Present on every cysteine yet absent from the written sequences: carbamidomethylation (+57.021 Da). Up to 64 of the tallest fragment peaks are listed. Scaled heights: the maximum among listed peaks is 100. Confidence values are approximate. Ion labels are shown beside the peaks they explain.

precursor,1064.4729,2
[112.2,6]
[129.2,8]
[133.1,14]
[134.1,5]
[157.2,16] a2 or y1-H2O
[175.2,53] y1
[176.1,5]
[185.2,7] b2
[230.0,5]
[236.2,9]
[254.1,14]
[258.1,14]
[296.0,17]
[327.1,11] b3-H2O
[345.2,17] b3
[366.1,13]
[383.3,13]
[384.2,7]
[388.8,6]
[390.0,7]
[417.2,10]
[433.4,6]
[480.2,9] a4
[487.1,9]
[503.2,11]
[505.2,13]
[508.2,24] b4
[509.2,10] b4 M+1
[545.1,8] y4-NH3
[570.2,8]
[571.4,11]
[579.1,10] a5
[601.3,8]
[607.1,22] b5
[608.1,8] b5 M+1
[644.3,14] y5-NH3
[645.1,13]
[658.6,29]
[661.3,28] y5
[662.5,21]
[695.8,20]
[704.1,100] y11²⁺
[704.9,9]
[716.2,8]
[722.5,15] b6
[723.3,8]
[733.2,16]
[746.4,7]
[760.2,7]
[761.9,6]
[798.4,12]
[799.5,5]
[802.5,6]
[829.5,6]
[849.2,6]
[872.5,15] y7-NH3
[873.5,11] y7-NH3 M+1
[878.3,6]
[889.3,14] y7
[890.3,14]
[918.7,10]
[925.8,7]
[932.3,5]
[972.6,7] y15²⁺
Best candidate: SPCYVDKNCDLDVACRR
Confidence in the match: confident, 99%
Elemental formula: C85H138N28O30S3; Calculated mass: 2126.9296 Da; Mass error: +0.8 ppm; Matched intensity: 47%; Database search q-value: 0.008; Neutral mass: 2126.931 Da; Residues whose order the peaks leave open: S1-P2, K7-D10, L11-D12, V13-R16

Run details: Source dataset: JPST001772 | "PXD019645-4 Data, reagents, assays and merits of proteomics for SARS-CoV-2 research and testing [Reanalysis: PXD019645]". The peptides result from digestion with trypsin. The measurements were made on Orbitrap Fusion Lumos. Fragments were measured at unit resolution, so match them within 0.5 m/z.